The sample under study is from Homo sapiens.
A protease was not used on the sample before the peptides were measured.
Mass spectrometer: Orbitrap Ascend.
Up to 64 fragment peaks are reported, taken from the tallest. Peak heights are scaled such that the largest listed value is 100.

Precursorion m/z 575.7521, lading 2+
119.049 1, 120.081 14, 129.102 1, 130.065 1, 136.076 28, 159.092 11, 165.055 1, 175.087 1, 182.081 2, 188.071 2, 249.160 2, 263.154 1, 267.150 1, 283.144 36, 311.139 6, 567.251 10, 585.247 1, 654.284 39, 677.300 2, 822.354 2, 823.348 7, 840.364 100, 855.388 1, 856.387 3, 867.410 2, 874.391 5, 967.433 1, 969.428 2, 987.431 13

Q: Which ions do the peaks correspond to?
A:
y(1) +Y 182.081
y(5) 567.251
y(6) +S 654.284
y(7) +W 840.364
y(8) +F 987.431
b(2) +YF 311.139
b(8) 969.428
y(7)-H2O 822.354
a(2) 283.144
F immonium 120.081
Y immonium 136.076
W immonium 159.092

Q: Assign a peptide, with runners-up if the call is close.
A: YFWSGRDGY
Est. probability: 0.99
Other candidates: none close

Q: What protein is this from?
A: Host cell factor 2 (HCFC2, Q9Y5Z7), residues 328 to 336.

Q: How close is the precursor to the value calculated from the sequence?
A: Expected m/z 575.7513; deviation +1.5 ppm.

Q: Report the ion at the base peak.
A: For m/z 840.364, the assignment is y(7): the last 7 residues (WSGRDGY), charge 1+.